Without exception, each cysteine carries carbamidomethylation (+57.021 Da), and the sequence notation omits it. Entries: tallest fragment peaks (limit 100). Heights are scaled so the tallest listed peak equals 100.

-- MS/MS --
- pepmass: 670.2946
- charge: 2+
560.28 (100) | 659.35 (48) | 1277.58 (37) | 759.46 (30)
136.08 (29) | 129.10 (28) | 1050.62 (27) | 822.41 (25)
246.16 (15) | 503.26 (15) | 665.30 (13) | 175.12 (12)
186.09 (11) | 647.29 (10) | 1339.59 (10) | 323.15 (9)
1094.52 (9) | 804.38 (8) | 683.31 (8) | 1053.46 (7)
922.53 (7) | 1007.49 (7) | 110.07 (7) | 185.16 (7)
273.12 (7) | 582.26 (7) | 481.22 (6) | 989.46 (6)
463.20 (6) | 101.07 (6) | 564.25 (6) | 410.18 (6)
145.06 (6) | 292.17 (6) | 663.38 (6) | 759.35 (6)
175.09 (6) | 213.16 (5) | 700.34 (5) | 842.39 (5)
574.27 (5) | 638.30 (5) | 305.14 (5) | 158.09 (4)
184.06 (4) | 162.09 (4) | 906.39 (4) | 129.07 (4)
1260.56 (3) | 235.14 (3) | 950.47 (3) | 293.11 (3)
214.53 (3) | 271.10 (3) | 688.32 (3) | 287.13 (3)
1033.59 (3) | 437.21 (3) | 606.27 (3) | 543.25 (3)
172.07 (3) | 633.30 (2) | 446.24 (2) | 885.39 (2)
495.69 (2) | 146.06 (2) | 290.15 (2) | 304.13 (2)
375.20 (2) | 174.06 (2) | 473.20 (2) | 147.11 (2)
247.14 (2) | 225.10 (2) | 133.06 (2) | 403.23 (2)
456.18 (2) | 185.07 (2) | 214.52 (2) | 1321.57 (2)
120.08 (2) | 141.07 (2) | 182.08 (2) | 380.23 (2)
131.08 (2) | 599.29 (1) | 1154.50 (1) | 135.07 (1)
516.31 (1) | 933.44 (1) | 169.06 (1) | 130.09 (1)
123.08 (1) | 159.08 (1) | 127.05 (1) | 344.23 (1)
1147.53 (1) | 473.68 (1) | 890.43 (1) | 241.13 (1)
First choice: GAGTFM(ox)ANHFDR, very likely
Modified residues: oxidation on M6; Precursor mass error: -2.1 ppm; Matched intensity: 16%; Bond coverage: 10 of 11; Residues the ladder does not order: G1-A2
Peaks accounted for: 175.12 y1, 186.09 b3, 1339.59 precursor, 1053.46 y8, 110.07 imm. H, 273.12 y2-NH3, 989.46 y8-CH4SO, 101.07 a2, 759.35 y6, 842.39 y7-CH4SO, 574.27 y4, 638.30 precursor-CH4SO^2, 158.09 a3, 906.39 y7, 129.07 b2, 688.32 y5, 287.13 b4, 437.21 y3, 606.27 y10^2, 290.15 y2, 120.08 imm. F, 1154.50 y9, 1147.53 y10-CH4SO

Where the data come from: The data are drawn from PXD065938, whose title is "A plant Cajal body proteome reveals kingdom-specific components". Origin (species): Nicotiana benthamiana. Conditions of this sample: material: leaf; extract: streptavidin-enriched biotinylated proteins; treatment: biotin labelling; method: Q Exactive HF, top7; pooled peak list. Peptides were produced with trypsin as the protease. Note that fragments of known charge are reported as if singly charged.